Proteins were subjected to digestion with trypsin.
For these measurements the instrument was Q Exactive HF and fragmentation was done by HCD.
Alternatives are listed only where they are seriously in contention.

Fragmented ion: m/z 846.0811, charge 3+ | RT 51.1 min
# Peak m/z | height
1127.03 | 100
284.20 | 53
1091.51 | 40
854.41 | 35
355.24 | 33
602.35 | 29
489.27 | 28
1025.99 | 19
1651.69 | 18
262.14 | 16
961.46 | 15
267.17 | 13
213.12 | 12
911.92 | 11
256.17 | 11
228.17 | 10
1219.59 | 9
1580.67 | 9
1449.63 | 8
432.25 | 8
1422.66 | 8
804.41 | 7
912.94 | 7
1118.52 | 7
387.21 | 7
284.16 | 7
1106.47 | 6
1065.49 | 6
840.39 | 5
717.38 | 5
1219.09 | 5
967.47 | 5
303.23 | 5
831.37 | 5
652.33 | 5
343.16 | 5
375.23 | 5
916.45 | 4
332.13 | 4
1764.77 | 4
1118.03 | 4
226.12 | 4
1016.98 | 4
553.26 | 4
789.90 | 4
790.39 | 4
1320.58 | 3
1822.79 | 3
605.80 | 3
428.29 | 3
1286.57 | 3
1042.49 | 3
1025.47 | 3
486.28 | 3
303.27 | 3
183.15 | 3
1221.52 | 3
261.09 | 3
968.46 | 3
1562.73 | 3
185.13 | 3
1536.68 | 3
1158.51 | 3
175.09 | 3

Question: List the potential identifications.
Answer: VK(prop)AMEVDERPTEQYSDIGGLDK [fairly high]

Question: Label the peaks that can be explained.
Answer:
- internal-K(prop)A-CO, 228.17
- internal-K(prop)A, 256.17
- internal-ME, 261.09
- y(2), 262.14
- b(2)-NH3, 267.17
- b(2), 284.20
- internal-AME, 332.13
- internal-DIGG, 343.16
- b(3), 355.24
- y(3), 375.23
- internal-K(prop)AM, 387.21
- y(4), 432.25
- b(4), 486.28
- y(5), 489.27
- y(6), 602.35
- y(7), 717.38
- y(14)^2, 789.90
- y(8), 804.41
- y(15)^2, 854.41
- y(16)^2, 911.92
- y(17)^2, 961.46
- y(9), 967.47
- y(18)-H2O^2, 1016.98
- y(18)^2, 1025.99
- y(19)^2, 1091.51
- y(20)-H2O^2, 1118.03
- y(20)-NH3^2, 1118.52
- y(20)^2, 1127.03
- y(21)^2, 1219.09
- y(21)^2+i, 1219.59
- y(13), 1422.66

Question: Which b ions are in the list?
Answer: b2, b3 and b4.

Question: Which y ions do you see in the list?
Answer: y2, y3, y4, y5, y6, y7, y8, y9, y13, y14, y15, y16, y17, y18, y19, y20 and y21.

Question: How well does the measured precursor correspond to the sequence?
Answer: m/z (calc) = 846.0794; error = +2.0 ppm.